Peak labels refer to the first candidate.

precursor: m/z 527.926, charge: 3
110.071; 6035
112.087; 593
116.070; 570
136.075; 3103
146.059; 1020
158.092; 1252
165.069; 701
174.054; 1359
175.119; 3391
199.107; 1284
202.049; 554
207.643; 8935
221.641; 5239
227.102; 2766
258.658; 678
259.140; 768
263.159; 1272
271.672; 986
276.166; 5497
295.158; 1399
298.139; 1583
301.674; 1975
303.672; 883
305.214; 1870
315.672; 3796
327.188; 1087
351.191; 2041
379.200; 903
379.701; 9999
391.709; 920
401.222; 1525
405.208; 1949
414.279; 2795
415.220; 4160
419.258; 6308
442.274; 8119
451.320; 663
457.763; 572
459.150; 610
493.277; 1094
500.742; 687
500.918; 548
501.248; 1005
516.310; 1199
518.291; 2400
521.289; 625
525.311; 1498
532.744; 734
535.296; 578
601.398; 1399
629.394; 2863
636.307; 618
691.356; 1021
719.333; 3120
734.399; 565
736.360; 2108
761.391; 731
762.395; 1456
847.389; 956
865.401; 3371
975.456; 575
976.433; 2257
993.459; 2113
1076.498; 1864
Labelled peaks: Imm-H at 110.07, Imm-R-NH3 at 112.09, y1-NH3 at 158.09, y1 at 175.12, b1(2+) at 221.64, y2-NH3 at 259.14, y2 at 276.17, b2(2+) at 295.16, tag ion at 305.21, y3 at 405.21, a1 at 414.28, b1 at 442.27, y4 at 518.29, b2-CH4SO at 525.31, b5(2+) at 532.74, y5-NH3 at 719.33, y5 at 736.36, y6-H2O at 847.39, y6 at 865.40, y7-H2O at 975.46, y7-NH3 at 976.43, y7 at 993.46, y8-CH4SO at 1076.50
Candidate: [+304.2071]-HM[+15.9949]QEW[+31.9898]LETR (confidence 0.90)
Mods: a TMTpro tag on the N-terminus, oxidation on M2 and dioxidation on W5
Calculated mass: 1580.7578 Da
Explained intensity: 45%
Cleavages seen: 8 of 8
Protein match: Acylphosphatase-1 (ACYP1, P07311)
Protein positions: 61-69
Measured neutral mass: 1580.756 Da
Order not shown by the fragments: none

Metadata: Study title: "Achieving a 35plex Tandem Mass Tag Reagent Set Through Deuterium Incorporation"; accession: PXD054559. Sample source (organism): Homo sapiens. Experimental condition: material: cells. The digestion used trypsin. How were the ions fragmented? By HCD.